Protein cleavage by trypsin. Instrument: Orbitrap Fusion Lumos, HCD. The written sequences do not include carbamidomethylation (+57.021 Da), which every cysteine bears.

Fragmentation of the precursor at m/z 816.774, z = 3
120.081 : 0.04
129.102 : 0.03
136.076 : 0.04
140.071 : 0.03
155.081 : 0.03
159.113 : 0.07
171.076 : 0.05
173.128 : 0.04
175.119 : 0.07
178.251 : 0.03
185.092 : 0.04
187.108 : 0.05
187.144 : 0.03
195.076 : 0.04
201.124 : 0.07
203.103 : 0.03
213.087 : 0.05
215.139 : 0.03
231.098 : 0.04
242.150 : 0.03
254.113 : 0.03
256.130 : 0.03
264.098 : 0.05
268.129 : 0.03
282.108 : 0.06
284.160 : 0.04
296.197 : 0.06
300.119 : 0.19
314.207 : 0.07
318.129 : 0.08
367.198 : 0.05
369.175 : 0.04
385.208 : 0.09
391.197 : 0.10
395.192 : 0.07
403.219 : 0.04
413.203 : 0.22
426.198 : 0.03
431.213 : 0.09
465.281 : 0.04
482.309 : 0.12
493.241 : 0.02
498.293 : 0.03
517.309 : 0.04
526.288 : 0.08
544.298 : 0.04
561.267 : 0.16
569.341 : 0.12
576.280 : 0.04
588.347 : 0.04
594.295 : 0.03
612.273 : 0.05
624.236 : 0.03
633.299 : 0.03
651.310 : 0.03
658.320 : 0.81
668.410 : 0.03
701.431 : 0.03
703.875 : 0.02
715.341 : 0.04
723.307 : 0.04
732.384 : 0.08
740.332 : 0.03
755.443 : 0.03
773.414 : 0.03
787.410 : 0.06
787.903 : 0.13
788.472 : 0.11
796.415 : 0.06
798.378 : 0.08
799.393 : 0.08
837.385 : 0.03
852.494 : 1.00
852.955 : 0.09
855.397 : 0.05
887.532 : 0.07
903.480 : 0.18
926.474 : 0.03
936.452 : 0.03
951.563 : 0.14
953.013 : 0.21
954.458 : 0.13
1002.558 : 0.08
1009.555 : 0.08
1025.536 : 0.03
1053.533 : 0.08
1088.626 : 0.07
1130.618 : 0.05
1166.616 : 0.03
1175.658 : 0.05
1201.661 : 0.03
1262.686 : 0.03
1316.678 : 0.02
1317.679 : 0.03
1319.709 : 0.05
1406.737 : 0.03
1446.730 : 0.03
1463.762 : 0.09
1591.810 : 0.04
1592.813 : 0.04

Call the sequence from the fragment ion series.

For the precursor at m/z 816.774 in charge state 3+, the neutral mass is 2447.300 Da.

Start at 19.018 (water plus a proton) and follow the y series from the C-terminus:
y1 175.119: +156.101 = R
y ion 482.309: +307.190 = an unassigned stretch
y ion 569.341: +87.032 = S
y ion 668.410: +99.069 = V
y ion 755.443: +87.033 = S
y ion 852.494: +97.051 = P
y ion 951.563: +99.069 = V
y ion 1088.626: +137.063 = H
y ion 1175.658: +87.032 = S
y ion 1262.686: +87.028 = S
y ion 1319.709: +57.023 = G
y ion 1406.737: +87.028 = S
y ion 1463.762: +57.025 = G
y ion 1591.810: +128.048 = Q
Whole peptide (MH+) minus the last y ion: 856.50 = an unassigned stretch

Reading from the N-terminal end, the b series starts at a proton (1.007):
b2 231.098: +230.091 = maybe E + T, or M + V; order not shown
b3 318.129: +87.031 = S
b4 431.213: +113.084 = L/I
b5 544.298: +113.085 = L/I

Between the cleavages of b 544.298 and y 1591.810, by the precursor mass: 313.21 = an unassigned stretch

Reading, N- to C-terminus: {230.091}SLL{313.21}QGSGSSHVPSVS{307.190}R (unresolved stretches are given as masses). Each L may be isoleucine.

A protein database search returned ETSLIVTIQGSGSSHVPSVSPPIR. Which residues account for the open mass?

230.091 Da is ET, whose residues add up to 230.090.
313.21 Da is VTI, whose residues add up to 313.200.
307.190 Da is PPI, whose residues add up to 307.190.
Total: 2447.302 Da calculated, 2447.300 Da from the precursor.

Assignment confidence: 99%
Peak assignments: 852.494 = y8; 413.203 = b4-H2O; 953.013 = y19^2+; 300.119 = b3-H2O; 903.480 = y18^2+; 951.563 = y9; 787.903 = y16-NH3^2+; 569.341 = y5; 482.309 = y4; 1463.762 = y15; 431.213 = b4; 852.955 = y17^2+; 318.129 = b3; 526.288 = b5-H2O; 732.384 = y15^2+; 1009.555 = y20^2+; 201.124 = internal SL; 175.119 = y1; 314.207 = internal SLI; 1088.626 = y10; 159.113 = internal SV-CO; 796.415 = y16^2+; 787.410 = y16-H2O^2+; 296.197 = internal SLI-H2O; 1175.658 = y11; 213.087 = b2-H2O; 1319.709 = y13; 187.108 = internal SV; 284.160 = internal VPS; 544.298 = b5; 1592.813 = y16 iso1; 231.098 = b2; 403.219 = a4; 185.092 = internal PS; 173.128 = internal SL-CO; 1591.810 = y16; 465.281 = y4-NH3; 1406.737 = y14; 755.443 = y7; 187.144 = internal TI-CO; 668.410 = y6; 215.139 = internal TI; 1446.730 = y15-NH3; 242.150 = internal IQ; 203.103 = a2; 1262.686 = y12; 703.875 = y14^2+